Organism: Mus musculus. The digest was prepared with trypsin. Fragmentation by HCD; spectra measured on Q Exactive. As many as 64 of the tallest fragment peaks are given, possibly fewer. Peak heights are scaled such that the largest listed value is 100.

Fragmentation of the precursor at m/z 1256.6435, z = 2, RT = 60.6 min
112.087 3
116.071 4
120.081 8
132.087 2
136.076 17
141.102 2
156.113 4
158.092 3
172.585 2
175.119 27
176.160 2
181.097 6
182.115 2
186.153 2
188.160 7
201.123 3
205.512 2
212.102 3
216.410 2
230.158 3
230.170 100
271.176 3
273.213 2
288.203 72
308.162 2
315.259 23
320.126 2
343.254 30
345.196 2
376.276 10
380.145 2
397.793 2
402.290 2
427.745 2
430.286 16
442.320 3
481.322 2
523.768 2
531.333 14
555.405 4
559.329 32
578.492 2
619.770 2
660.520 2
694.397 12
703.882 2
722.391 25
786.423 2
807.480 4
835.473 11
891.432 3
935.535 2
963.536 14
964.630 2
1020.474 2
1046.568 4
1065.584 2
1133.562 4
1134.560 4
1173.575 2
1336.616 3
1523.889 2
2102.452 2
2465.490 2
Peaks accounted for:
175.119 → y1
288.203 → y2
891.432 → y7
1020.474 → y8
1133.562 → y9
343.254 → b1
430.286 → b2
559.329 → b3
722.391 → b4
835.473 → b5
963.536 → b6
158.092 → y1-NH3
271.176 → y2-NH3
1046.568 → b7-H2O
315.259 → a1
402.290 → a2
531.333 → a3
694.397 → a4
807.480 → a5
935.535 → a6
201.123 → int. IS
380.145 → int. SEY
112.087 → immonium R-NH3
136.076 → immonium Y
230.170 → tag ion
1134.560 → y9 iso1
Proposed sequence: [TMT6plex]-ISEYLQTISDLETNC[Carbamidomethyl]LDLR (almost certain)
Molecular formula: C105[13C]4H179N26[15N]O38S | Calculated monoisotopic mass: 2511.2730 Da | Matched intensity: 80% | Protein match: Autophagy-related protein 16-1 (Atg16l1, Q8C0J2) | Residues: 131-149 | Taxon: Mus musculus | Order not shown by the fragments: T7-D10, T13-D17